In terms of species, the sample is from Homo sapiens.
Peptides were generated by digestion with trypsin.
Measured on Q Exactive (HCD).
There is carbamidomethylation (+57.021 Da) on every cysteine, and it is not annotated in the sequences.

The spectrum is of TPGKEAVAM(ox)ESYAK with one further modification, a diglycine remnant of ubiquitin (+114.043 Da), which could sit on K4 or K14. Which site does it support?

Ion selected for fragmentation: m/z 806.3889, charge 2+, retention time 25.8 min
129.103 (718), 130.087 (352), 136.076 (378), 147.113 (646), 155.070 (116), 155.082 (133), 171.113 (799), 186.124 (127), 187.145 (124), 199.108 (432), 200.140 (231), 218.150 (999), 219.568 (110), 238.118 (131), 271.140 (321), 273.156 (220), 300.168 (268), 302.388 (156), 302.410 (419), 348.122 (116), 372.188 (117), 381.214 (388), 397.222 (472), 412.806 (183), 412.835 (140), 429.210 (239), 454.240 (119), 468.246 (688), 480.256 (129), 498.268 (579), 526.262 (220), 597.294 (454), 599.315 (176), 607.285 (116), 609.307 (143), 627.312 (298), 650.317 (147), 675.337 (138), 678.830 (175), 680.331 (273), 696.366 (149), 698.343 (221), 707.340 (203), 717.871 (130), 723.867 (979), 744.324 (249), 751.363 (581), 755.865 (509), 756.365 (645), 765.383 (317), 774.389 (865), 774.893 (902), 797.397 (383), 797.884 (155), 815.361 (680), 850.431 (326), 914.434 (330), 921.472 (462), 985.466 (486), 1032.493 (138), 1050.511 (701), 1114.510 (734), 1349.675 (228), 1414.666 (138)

Fits K4, not K14: y2 at 218.150, y4 at 468.246 and y10 at 1114.510. Site: K4. Peptide: TPGK(gg)EAVAM(ox)ESYAK.

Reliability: confident
Identified fragments: y1 (147.113); y2 (218.150); y3 (381.214); y4 (468.246); y5 (597.294); y6 (744.324); y7 (815.361); y8 (914.434); y9 (985.466); y10 (1114.510); y11 2+ (678.830); y12 2+ (707.340); y13 2+ (755.865); b2 (199.108); b4 (498.268); b5 (627.312); b6 (698.343); y1-H2O (129.103); y1-NH3 (130.087); y2-H2O (200.140); y7-CH4SO (751.363); y8-CH4SO (850.431); y9-CH4SO (921.472); y10-CH4SO (1050.511); y12-CH4SO (1349.675); y12-CH4SO 2+ (675.337); y13-CH4SO 2+ (723.867); b3-H2O (238.118); b4-H2O (480.256); b6-H2O (680.331); b11-H2O 2+ (607.285); a2 (171.113); a5 (599.315); prec-CH4SO 2+ (774.389); internal-PG (155.082); internal-GK(gg) (300.168); internal-AM(ox)E (348.122); internal-K(gg)E (372.188); internal-PGK(gg) (397.222); internal-GK(gg)E (429.210); internal-PGK(gg)E (526.262); internal-PGK(gg)EAV (696.366); imm Y (136.076); y13 2+ isotope (756.365); prec-CH4SO 2+ isotope (774.893)